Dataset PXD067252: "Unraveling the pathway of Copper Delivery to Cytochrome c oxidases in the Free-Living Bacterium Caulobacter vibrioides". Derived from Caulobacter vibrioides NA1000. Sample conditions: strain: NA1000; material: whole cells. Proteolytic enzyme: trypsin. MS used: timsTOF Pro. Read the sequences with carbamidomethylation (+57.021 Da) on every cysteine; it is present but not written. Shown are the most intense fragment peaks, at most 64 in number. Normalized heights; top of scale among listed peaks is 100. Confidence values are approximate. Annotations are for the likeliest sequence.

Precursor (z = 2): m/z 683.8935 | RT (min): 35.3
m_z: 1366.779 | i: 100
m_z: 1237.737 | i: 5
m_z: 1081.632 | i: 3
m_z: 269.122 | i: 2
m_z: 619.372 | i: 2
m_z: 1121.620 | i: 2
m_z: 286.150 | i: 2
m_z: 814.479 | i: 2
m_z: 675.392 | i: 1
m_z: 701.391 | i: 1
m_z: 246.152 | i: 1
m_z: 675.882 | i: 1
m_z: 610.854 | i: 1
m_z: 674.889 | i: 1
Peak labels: y(2) at 246.152, b(2)-NH3 at 269.122, b(2) at 286.150, y(12)-NH3++ at 610.854, y(12)++ at 619.372, precursor-H2O++ at 674.889, precursor-NH3++ at 675.392, y(7) at 701.391, y(8) at 814.479, y(11) at 1081.632, b(11) at 1121.620, y(12) at 1237.737, precursor at 1366.779
Best candidate: ERPAVIAAIAEAR
Chance of being right: 90%
Close rivals: n/a
Modifications: none
Chemical formula: C59H103N19O18
Cleavages seen: 5 of 12
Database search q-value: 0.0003
Organism: Caulobacter vibrioides
Termini: one end was not made by the enzyme